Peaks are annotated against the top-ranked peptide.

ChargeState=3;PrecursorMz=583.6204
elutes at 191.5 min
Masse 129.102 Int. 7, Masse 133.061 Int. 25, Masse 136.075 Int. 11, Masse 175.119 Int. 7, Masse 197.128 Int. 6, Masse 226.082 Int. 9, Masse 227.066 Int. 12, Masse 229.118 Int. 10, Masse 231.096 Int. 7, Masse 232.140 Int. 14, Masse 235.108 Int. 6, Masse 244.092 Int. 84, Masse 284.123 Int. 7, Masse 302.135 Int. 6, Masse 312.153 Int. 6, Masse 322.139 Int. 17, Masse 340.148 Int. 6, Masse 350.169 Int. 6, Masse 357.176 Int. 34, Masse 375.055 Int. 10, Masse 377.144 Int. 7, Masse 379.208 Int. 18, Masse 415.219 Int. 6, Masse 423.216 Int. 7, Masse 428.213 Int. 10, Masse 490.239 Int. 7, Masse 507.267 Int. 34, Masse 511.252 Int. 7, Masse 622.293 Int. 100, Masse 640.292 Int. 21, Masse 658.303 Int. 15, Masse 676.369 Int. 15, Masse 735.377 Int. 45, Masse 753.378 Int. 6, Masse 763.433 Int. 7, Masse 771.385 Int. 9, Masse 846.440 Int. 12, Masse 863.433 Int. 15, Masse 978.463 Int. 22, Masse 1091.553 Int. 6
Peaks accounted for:
ion	m/z
y5	622.29
b2	244.09
y6	735.38
y4	507.27
b3	357.18
y8	978.46
b6-H2O	640.29
y3	379.21
y7	863.43
b6	658.30
y2	232.14
b2-NH3	227.07
b4	428.21
int(ID)	229.12
b2-H2O	226.08
b7	771.39
y4-NH3	490.24
int(TE)	231.10
y7-H2O 2+	423.22
int(ATE-H2O)	284.12
b5-H2O	511.25
y1	175.12
y13 2+	753.38
y9	1091.55
int(ATE)	302.14
int(IATE)	415.22
b3-NH3	340.15
Top candidate: DQIATEIDQIDQFGR - 99%
Modifications: none; Chemical formula: C74H117N21O28; Calculated mass: 1747.8377 Da; Precursor error: +1.0 ppm; Share of listed intensity explained: 80%; Bond coverage: 12 of 14; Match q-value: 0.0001; Measured neutral mass: 1747.839 Da; Residues whose order the peaks leave open: D1-Q2, T5-E6

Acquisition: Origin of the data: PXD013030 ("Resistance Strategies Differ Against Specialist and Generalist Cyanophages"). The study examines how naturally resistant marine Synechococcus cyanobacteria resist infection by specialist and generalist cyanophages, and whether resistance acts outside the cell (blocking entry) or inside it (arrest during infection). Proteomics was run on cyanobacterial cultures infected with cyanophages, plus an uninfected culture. Sample details: organism: Synechococcus; treatment: uninfected. Cleavage enzyme: trypsin. These are HCD spectra acquired on Q Exactive.